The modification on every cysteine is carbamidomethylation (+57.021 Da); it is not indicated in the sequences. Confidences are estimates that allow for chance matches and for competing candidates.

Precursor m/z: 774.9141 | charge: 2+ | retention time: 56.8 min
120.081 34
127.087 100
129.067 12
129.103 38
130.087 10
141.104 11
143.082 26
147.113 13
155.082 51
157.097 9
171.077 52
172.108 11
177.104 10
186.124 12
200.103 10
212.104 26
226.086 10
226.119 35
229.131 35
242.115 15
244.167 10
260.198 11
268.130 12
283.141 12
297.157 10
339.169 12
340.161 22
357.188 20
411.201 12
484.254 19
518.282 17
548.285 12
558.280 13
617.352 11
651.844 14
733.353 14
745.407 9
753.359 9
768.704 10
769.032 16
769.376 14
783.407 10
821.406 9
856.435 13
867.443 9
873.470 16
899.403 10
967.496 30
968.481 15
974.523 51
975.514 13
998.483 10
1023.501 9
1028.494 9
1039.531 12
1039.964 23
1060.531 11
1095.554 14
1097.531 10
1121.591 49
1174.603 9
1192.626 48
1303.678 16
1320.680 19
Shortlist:
- GK(carb)QAFTQQVEELK: strong
Modifications: carbamylation on K2
Chemical formula: C67H109N19O23
Calculated monoisotopic mass: 1547.7944 Da
Precursor mass error: +12.4 ppm
Share of listed intensity explained: 39%
Cleavages seen: 10 of 12
Residues the ladder does not order: G1-K2
Labelled peaks:
120.081 34 imm(F)
127.087 100 unassigned
129.067 12 unassigned
129.103 38 y1-H2O
130.087 10 y1-NH3
141.104 11 unassigned
143.082 26 unassigned
147.113 13 y1
155.082 51 unassigned
157.097 9 unassigned
171.077 52 unassigned
172.108 11 unassigned
177.104 10 unassigned
186.124 12 unassigned
200.103 10 unassigned
212.104 26 b2-NH3
226.086 10 unassigned
226.119 35 unassigned
229.131 35 b2
242.115 15 unassigned
244.167 10 unassigned
260.198 11 y2
268.130 12 unassigned
283.141 12 unassigned
297.157 10 unassigned
339.169 12 unassigned
340.161 22 b3-NH3
357.188 20 b3
411.201 12 b4-NH3
484.254 19 unassigned
518.282 17 y4
548.285 12 unassigned
558.280 13 unassigned
617.352 11 y5
651.844 14 y11-H2O++
733.353 14 unassigned
745.407 9 y6
753.359 9 unassigned
768.704 10 unassigned
769.032 16 unassigned
769.376 14 unassigned
783.407 10 unassigned
821.406 9 unassigned
856.435 13 y7-NH3
867.443 9 unassigned
873.470 16 y7
899.403 10 unassigned
967.496 30 unassigned
968.481 15 unassigned
974.523 51 y8
975.514 13 unassigned
998.483 10 unassigned
1023.501 9 unassigned
1028.494 9 unassigned
1039.531 12 unassigned
1039.964 23 unassigned
1060.531 11 unassigned
1095.554 14 unassigned
1097.531 10 unassigned
1121.591 49 y9
1174.603 9 y10-H2O
1192.626 48 y10
1303.678 16 unassigned
1320.680 19 y11

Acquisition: Species listed for the study: Anolis carolinensis and Pogona vitticeps. Experimental condition: material: back skin. enzyme=trypsin. Which instrument and fragmentation? Orbitrap Exploris 480 and HCD.